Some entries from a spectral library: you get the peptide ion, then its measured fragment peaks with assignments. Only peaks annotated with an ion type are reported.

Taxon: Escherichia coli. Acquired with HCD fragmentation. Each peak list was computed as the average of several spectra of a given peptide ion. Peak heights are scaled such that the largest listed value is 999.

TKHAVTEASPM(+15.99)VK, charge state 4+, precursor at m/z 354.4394
102.055, 104 (E immonium) | 110.072, 234 (H immonium) | 129.102, 999 (y1-18) | 130.086, 205 (y1-17) | 147.113, 333 (y1) | 213.640, 125 (y4-64^2)
245.638, 236 (y4^2) | 246.181, 128 (y2) | 375.201, 89 (b7-18^2) | 384.208, 178 (b7^2) | 393.217, 160 (y3) | 419.724, 85 (b8^2)
426.272, 331 (y4-64) | 480.250, 166 (y9-18^2) | 490.270, 536 (y4)
How sure: very high, 99%

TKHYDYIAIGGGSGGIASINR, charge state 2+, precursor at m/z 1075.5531
175.119, 110 (y1) | 212.140, 46 (b2-18) | 230.151, 103 (b2) | 273.136, 67 (int HY-28) | 289.163, 54 (y2) | 301.131, 138 (int HY)
349.200, 183 (b3-18) | 367.210, 116 (b3) | 402.247, 30 (y3) | 416.158, 134 (int HYD) | 489.280, 76 (y4) | 530.274, 119 (b4)
560.318, 73 (y5) | 579.223, 80 (int HYDY) | 627.291, 40 (b5-18) | 645.302, 192 (b5) | 730.424, 32 (y7) | 780.373, 37 (a6)
787.445, 54 (y8) | 790.357, 46 (b6-18) | 808.366, 146 (b6) | 874.479, 44 (y9) | 893.456, 54 (a7) | 903.441, 58 (b7-18)
921.451, 258 (b7) | 931.498, 79 (y10) | 952.480, 44 (y19-17^2) | 960.987, 345 (y19^2) | 974.479, 40 (b8-18) | 988.521, 183 (y11)
992.487, 217 (b8) | 1028.522, 42 (y12-17) | 1045.543, 999 (y12) | 1066.552, 87 (p-18^2) | 1067.052, 127 (p-17^2) | 1087.562, 39 (b9-18)
1105.572, 284 (b9) | 1158.628, 391 (y13) | 1162.594, 59 (b10) | 1219.610, 41 (b11) | 1229.665, 741 (y14) | 1342.750, 269 (y15)
1505.816, 274 (y16) | 1620.843, 271 (y17) | 1783.911, 295 (y18) | 1920.969, 42 (y19)
How sure: very high, 99%

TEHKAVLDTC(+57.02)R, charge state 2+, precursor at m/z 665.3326
110.072, 999 (H immonium) | 175.119, 331 (y1) | 266.162, 301 (int HK) | 368.157, 320 (b3) | 436.198, 209 (y3) | 496.252, 137 (b4)
550.287, 645 (y9^2) | 656.329, 240 (p-18^2) | 763.377, 238 (y6) | 834.414, 946 (y7) | 962.506, 398 (y8)
How sure: very high, 99%

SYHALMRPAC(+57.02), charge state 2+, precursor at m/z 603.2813
86.097, 254 (L/I immonium) | 110.072, 999 (H immonium) | 112.087, 44 (R-17 immonium) | 136.076, 126 (Y immonium) | 179.048, 95 (y1) | 181.108, 117 (int HA-28)
209.103, 287 (int HA) | 223.107, 224 (a2) | 343.161, 76 (b6-18^2) | 347.138, 108 (y3) | 370.151, 266 (b3-18) | 388.161, 291 (b3)
459.199, 111 (b4) | 472.274, 55 (int ALMR) | 478.233, 319 (y8^2) | 503.241, 78 (y4) | 634.279, 215 (y5) | 747.363, 411 (y6)
818.400, 542 (y7) | 955.455, 83 (y8)
How sure: very high, 99%

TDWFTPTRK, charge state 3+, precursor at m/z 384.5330
84.081, 999 (K-17 immonium) | 88.040, 212 (D immonium) | 112.087, 109 (R-17 immonium) | 120.081, 725 (F immonium) | 129.102, 874 (y1-18) | 130.086, 441 (y1-17)
147.113, 549 (y1) | 159.091, 723 (W immonium) | 189.087, 133 (a2) | 217.082, 133 (b2) | 501.314, 424 (y4) | 584.341, 246 (y5-18)
602.363, 196 (y5)
How sure: very high, 99%